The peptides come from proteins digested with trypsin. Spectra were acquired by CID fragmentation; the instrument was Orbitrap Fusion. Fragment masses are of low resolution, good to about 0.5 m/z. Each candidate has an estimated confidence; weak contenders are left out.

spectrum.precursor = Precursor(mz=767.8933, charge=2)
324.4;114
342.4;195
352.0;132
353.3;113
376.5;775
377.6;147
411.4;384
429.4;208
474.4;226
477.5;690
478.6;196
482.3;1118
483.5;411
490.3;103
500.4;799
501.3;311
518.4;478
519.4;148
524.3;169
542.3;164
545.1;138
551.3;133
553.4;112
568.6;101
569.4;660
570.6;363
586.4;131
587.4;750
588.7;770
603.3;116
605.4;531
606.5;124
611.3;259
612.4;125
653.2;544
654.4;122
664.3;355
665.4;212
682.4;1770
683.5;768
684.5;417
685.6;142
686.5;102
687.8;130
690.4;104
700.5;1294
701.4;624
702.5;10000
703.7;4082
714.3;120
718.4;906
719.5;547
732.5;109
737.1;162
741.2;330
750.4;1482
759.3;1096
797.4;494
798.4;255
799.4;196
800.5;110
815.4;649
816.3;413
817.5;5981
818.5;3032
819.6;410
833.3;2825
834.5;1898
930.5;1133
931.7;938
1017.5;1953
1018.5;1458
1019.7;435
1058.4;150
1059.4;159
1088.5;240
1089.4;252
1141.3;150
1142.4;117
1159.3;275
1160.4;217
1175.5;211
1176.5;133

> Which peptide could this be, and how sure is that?
* ETESASLDPQTK[+229.1629]	0.99

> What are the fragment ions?
- 477.5: y2
- 702.5: y4
- 817.5: y5
- 1017.5: y7
- 1175.5: y9
- 518.4: b5
- 718.4: b7
- 833.3: b8
- 700.5: b7-H2O
- 815.4: b8-H2O
- 930.5: y6 or b9
- 478.6: y2 iso1
- 519.4: b5 iso1
- 701.4: b7-H2O iso1
- 703.7: y4 iso1
- 719.5: b7 iso1
- 816.3: b8-H2O iso1
- 818.5: y5 iso1
- 834.5: b8 iso1
- 1018.5: y7 iso1
- 1176.5: y9 iso1

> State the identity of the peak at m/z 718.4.
The peak at m/z 718.4 is the ion b7, which here means the first 7 residues (ETESASL), charge 1+.

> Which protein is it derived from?
Nidogen-2 (Nid2, O88322), residues 383 to 394 (other genes whose proteins hold it: 1).